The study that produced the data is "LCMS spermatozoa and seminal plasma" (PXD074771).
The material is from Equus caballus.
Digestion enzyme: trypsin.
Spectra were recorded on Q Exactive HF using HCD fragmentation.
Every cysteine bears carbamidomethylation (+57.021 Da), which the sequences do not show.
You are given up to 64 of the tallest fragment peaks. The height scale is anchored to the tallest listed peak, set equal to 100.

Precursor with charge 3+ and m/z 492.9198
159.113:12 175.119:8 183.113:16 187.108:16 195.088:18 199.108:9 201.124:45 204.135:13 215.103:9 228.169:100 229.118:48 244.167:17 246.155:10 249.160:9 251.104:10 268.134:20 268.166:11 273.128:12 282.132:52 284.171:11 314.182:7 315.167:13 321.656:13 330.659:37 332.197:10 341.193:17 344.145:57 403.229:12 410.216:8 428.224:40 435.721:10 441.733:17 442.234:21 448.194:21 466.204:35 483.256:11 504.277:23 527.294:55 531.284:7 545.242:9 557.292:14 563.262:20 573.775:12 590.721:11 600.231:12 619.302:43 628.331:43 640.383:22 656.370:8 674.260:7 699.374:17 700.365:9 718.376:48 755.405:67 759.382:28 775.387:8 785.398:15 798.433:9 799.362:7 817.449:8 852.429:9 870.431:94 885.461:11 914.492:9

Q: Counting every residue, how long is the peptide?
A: A total of 15 residues.

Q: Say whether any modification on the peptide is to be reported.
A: No modification to report.

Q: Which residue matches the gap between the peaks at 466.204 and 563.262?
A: Subtraction gives 97.058, which matches the residue mass of proline (P) (97.053).

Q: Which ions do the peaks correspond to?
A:
y2-NH3 187.11
b2 195.09
y2 204.14
b6-H2O^2+ 273.13
b6^2+ 282.13
y3-H2O 314.18
y3-NH3 315.17
b7-H2O^2+ 321.66
b7^2+ 330.66
y3 332.20
y4 403.23
y13^3+ 428.22
b5-H2O 448.19
b5 466.20
y5 504.28
b6-H2O 545.24
b6 563.26
y6 619.30
y7-H2O 700.37
y7 718.38
b8 759.38
y8 817.45
y9 914.49

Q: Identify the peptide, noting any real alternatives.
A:
1) GHPSSPPVVDTAQGK [99%]